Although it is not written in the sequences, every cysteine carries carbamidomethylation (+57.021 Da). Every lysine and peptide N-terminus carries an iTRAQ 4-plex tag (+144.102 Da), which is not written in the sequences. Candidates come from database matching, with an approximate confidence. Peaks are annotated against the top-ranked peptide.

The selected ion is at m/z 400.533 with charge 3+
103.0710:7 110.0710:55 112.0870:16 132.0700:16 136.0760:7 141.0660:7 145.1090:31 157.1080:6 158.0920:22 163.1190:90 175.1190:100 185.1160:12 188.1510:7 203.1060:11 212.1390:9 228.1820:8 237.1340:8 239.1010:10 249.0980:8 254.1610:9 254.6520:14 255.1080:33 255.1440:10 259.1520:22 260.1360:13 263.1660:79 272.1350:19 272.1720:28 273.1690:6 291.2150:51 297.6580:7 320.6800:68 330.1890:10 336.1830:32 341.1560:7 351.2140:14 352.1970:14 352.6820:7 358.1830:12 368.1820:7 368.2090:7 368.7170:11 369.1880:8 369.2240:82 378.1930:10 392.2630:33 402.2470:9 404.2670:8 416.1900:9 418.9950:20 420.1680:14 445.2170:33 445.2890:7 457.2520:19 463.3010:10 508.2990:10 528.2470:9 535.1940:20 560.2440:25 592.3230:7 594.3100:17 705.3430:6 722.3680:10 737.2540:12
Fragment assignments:
* 112.0870 = immonium R-NH3
* 145.1090 = whole tag
* 157.1080 = y1-H2O
* 158.0920 = y1-NH3
* 175.1190 = y1
* 185.1160 = y3²⁺
* 254.1610 = y2-H2O
* 254.6520 = y4-NH3²⁺
* 255.1440 = y2-NH3
* 259.1520 = b1
* 263.1660 = y4²⁺
* 272.1350 = internal-DR
* 272.1720 = y2
* 320.6800 = y5²⁺
* 330.1890 = b2
* 351.2140 = y3-H2O
* 352.1970 = y3-NH3
* 369.1880 = y6-H2O²⁺
* 369.2240 = y3
* 378.1930 = y6²⁺
* 416.1900 = b6²⁺
* 445.2170 = b3
* 508.2990 = y4-NH3
* 560.2440 = b4
Interpretation: NADDDRPPR (very strong, 99%)
Molecular formula: C45[13C]3H78N17[15N]O18; Calculated mass: 1198.5812 Da; Intensity explained: 51%; Protein match: Eukaryotic translation initiation factor 3 subunit A (Eif3a, P23116); Position in protein: 991-999; Species: Mus musculus; Observed mass: 1198.577 Da

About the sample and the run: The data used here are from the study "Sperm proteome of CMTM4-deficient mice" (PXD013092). This one is from Mus musculus. The sample: material: sperm; itraq mix: Cmtm4 knockout and wild type. enzyme=trypsin. Note that the instrument was Q Exactive.